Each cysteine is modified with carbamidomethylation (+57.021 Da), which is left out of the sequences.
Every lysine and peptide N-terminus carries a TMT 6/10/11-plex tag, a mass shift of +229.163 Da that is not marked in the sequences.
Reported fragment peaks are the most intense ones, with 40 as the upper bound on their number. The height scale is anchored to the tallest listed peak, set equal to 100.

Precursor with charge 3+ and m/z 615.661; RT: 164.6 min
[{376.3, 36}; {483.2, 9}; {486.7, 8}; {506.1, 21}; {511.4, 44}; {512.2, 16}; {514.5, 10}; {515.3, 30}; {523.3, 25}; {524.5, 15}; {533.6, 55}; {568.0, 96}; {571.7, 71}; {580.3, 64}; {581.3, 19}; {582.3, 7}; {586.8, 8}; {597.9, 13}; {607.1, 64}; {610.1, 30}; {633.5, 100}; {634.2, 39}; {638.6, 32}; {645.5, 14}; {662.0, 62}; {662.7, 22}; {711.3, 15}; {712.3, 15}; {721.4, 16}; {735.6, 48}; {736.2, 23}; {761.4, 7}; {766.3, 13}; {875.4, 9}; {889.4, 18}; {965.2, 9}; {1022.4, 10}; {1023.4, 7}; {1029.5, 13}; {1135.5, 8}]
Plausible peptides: {"FDDPGLM(+15.99)LMGFK": "70%", "FDDP(+15.99)GLMLMGFK": "25%"}
The site of the modification is ambiguous.
Protein: X-ray repair cross-complementing protein 6 (XRCC6, P12956)
Location: 340-351
Species: Homo sapiens
Annotation, assuming the first:
* 376.3 = y1
* 486.7 = y6^2
* 511.4 = b7^2
* 523.3 = y2
* 568.0 = b8^2
* 571.7 = y8^2
* 580.3 = y3
* 581.3 = y3 iso1
* 607.1 = b3
* 633.5 = b9^2
* 662.0 = b10^2
* 711.3 = y4
* 735.6 = b11^2
* 761.4 = b5

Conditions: The biological material was derived from Homo sapiens. Protein cleavage by trypsin. Tandem mass spectra were obtained on Orbitrap Fusion by means of CID fragmentation. Fragment tolerance: 0.5 m/z.